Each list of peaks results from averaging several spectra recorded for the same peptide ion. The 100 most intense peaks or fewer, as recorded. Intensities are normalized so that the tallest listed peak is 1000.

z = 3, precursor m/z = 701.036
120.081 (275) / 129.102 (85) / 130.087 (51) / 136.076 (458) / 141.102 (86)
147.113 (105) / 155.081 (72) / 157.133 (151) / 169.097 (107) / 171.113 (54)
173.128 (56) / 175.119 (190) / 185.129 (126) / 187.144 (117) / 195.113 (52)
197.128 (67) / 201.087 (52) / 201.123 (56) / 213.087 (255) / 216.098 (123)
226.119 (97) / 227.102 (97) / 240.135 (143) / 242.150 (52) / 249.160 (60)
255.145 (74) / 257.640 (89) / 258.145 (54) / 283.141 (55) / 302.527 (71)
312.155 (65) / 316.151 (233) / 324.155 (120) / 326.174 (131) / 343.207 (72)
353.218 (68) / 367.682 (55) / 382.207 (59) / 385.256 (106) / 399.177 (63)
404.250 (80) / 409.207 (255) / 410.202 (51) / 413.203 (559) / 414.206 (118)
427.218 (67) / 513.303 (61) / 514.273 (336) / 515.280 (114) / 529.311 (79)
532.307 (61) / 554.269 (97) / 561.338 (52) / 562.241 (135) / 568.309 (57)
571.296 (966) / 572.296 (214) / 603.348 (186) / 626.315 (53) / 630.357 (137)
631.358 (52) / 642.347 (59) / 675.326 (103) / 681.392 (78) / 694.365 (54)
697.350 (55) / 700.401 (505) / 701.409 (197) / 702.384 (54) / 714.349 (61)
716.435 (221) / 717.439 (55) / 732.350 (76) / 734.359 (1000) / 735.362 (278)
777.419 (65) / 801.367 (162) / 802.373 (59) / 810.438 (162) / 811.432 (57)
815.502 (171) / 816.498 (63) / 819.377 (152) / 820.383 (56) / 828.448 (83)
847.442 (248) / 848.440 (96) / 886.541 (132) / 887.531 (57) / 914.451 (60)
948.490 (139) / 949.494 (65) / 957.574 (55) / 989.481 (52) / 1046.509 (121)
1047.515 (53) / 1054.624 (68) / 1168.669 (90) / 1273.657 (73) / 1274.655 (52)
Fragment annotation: 136.076 is immonium Y | 157.133 is a_2 | 175.119 is y_1 | 185.129 is b_2 | 257.640 is y_4++ | 258.145 is y_4++ isotope | 283.141 is internal GPQ | 312.155 is internal VPD | 316.151 is internal ESV | 326.174 is internal PDL | 367.682 is y_6++ | 382.207 is b_4-H2O | 413.203 is internal ESVP | 414.206 is internal ESVP isotope | 427.218 is internal PDLT | 513.303 is b_5 | 514.273 is y_4 | 515.280 is y_4 isotope | 554.269 is y_5-NH3 | 571.296 is y_5 | 572.296 is y_5 isotope | 642.347 is b_6 | 734.359 is y_6 | 735.362 is y_6 isotope | 810.438 is b_8-H2O | 811.432 is b_8-H2O isotope | 828.448 is b_8 | 847.442 is y_7 | 848.440 is y_7 isotope | 948.490 is y_8 | 949.494 is y_8 isotope | 1273.657 is y_11 | 1274.655 is y_11 isotope
Shortlist:
* ALSQLESVPDLTLYGPQNR, 0.99
Modifications: none | Elemental formula: C92H149N25O31 | Share of listed intensity explained: 49% | Source protein: Cysteine desulfurase (sufS, P77444) | Residues: 313-331 | Taxon: Escherichia coli | Order not fixed by the main ion series: A1-L2, S3-L5, S7-V8, P9-L11, P16-N18

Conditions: The sample was obtained from Escherichia coli. Fragmentation | HCD.